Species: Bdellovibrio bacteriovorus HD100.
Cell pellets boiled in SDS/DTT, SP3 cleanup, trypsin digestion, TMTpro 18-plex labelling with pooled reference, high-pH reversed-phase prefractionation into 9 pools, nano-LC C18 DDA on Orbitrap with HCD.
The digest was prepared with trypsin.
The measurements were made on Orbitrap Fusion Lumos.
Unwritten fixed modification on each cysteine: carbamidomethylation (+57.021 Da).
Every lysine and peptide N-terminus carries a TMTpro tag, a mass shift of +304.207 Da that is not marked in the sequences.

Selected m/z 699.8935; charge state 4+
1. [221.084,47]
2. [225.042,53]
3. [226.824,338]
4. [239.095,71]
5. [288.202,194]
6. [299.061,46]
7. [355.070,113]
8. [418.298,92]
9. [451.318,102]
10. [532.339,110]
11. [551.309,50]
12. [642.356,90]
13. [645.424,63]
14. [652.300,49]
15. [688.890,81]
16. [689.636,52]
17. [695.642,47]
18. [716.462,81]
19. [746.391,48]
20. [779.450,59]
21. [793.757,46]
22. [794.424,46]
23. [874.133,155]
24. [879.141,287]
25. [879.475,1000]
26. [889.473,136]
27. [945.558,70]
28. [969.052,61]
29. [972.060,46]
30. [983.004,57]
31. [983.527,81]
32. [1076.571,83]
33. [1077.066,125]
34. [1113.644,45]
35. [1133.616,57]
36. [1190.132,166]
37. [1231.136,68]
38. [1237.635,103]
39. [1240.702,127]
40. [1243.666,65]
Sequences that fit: {"LNLAVTNDRVESELKEMAR": 0.90}
Formula: C107[13C]14H208N30[15N]4O38S
Mass error: -0.4 ppm
Intensity explained: 20%
Backbone bonds with an ion: 5 of 18
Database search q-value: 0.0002
Protein match: Survival protein SurA (surA, Q6MRQ7)
Protein's organism: Bdellovibrio bacteriovorus
Order not shown by the fragments: V5-D8, R9-R19
Assignments: y18++ = 1190.132, y16++ iso1 = 1077.066, b2 = 532.339, b1 = 418.298, y16++ = 1076.571, b4 = 716.462, b3 = 645.424, y14-NH3++ = 983.004, y11+++ = 551.309, precursor-NH3++++ = 695.642, y18+++ = 793.757